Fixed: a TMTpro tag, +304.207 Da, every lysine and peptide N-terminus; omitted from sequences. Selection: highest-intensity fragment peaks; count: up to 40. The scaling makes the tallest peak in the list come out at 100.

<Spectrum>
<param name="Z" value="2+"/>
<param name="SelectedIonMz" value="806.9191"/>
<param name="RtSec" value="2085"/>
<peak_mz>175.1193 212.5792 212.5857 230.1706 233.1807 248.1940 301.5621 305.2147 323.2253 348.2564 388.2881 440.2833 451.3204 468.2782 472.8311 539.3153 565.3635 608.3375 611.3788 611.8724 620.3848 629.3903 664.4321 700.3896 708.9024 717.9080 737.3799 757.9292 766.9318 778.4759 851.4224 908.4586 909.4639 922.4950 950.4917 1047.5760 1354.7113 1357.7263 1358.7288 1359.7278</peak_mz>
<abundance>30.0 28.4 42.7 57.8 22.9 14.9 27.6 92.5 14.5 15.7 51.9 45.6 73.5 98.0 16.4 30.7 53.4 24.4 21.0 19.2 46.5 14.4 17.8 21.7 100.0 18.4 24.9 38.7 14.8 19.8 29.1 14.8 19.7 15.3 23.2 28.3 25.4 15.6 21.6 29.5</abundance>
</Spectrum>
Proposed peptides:
* YAS[+79.9663]ENVNK, 0.99
PTMs: phosphorylation on S3 | Error: +5.1 ppm | Share of listed intensity explained: 45% | Cleavages seen: 6 of 7 | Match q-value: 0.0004 | Measured neutral mass: 1611.824 Da
Matched peaks: 305.2147 = intact tag, 440.2833 = a1, 451.3204 = y1, 468.2782 = b1, 539.3153 = b2, 565.3635 = y2, 608.3375 = b3-H3PO4, 664.4321 = y3, 737.3799 = b4-H3PO4, 757.9292 = p-H3PO4^2+, 778.4759 = y4, 851.4224 = b5-H3PO4, 950.4917 = b6-H3PO4, 1047.5760 = y7-H3PO4

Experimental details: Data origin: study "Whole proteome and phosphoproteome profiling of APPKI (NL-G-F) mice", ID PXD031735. Organism: Mus musculus. Experimental condition: material: brain. Digestion of the proteins employed trypsin. Measured on Q Exactive HF (HCD).